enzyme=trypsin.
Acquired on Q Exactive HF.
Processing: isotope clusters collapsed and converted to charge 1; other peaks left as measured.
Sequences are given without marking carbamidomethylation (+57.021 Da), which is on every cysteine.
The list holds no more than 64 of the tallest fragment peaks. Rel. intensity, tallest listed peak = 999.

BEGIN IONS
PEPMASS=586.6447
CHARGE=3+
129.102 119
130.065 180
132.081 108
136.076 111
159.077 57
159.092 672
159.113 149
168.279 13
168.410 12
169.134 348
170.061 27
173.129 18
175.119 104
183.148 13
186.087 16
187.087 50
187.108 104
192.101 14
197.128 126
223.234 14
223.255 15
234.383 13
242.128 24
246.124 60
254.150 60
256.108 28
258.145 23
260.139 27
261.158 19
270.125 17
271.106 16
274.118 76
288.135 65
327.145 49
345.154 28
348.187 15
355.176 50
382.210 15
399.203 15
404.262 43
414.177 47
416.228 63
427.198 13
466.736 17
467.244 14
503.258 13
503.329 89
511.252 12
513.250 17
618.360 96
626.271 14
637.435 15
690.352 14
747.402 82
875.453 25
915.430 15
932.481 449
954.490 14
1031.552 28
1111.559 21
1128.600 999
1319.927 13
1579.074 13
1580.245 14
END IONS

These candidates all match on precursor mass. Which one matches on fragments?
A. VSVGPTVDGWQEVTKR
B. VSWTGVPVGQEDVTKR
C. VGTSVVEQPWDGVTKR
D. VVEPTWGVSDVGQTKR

It is B, VSWTGVPVGQEDVTKR. Matched b and y ions: 4 for A, 10 for B, 4 for C and 2 for D.

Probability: 99%
Fragment matches:
ion	m/z
internal TG	159.077
immonium W	159.092
a2	159.113
internal VP-CO	169.134
y1	175.119
internal GQ	186.087
b2	187.108
internal VP	197.128
internal SW-CO	246.124
internal GVP	254.150
internal SW-H2O	256.108
internal TGV	258.145
internal WT-CO	260.139
internal WT-H2O	270.125
internal SW	274.118
internal WT	288.135
internal WTG-H2O	327.145
internal WTG	345.154
b3-H2O	355.176
internal PVGQ	382.210
y3	404.262
y4	503.329
internal PVGQE	511.252
b5-H2O	513.250
y5	618.360
y6	747.402
y7	875.453
y8	932.481
y9	1031.552
y10	1128.600